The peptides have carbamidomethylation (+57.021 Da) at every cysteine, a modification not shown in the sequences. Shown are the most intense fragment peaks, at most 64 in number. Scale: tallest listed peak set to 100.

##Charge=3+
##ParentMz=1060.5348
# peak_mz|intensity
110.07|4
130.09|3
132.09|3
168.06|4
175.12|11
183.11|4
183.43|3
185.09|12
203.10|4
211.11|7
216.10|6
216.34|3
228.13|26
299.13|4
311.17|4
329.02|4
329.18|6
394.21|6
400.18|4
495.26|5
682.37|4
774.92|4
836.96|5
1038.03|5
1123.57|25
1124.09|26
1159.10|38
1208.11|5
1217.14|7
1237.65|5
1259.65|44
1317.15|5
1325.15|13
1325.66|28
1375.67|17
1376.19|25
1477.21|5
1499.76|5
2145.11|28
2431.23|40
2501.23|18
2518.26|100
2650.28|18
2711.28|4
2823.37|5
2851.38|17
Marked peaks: 175.12 [y1 +R]; 682.37 [y6]; 836.96 [y15^2]; 2145.11 [y20]; 1123.57 [y21^2 +T]; 1159.10 [y22^2 +A]; 2431.23 [y23 +N]; 2518.26 [y24 +S]; 1259.65 [y24^2]; 1325.15 [y25^2 +M]; 1375.67 [y26^2 +T]; 2851.38 [y27 +T]; 228.13 [b2 +LN]; 329.18 [b3 +T]; 1499.76 [y14-NH3]; 2501.23 [y24-NH3]; 211.11 [b2-NH3]; 311.17 [b3-H2O]; 185.09 [SP internal]; 203.10 [TT internal]; 216.10 [NT internal]; 110.07 [immonium H]; 1325.66 [y25^2 iso1]
Best match: LNTTTMSNATANSSIRPIFGGTVYHSPVSR
Assignment confidence: 90%
Could also be: n/a
Modified residues: none
Molecular formula: C136H219N41O45S
Calculated monoisotopic mass: 3178.5829 Da
Intensity explained: 75%
Bonds covered: 12 of 29
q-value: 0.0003
Protein match: Protein regulator of cytokinesis 1 (PRC1, O43663)
Residues: 488-517

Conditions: Species: Homo sapiens. The digestion used trypsin. MS/MS acquired on Q Exactive. Fragment m/z values are singly charged equivalents where a charge could be assigned, and as recorded otherwise.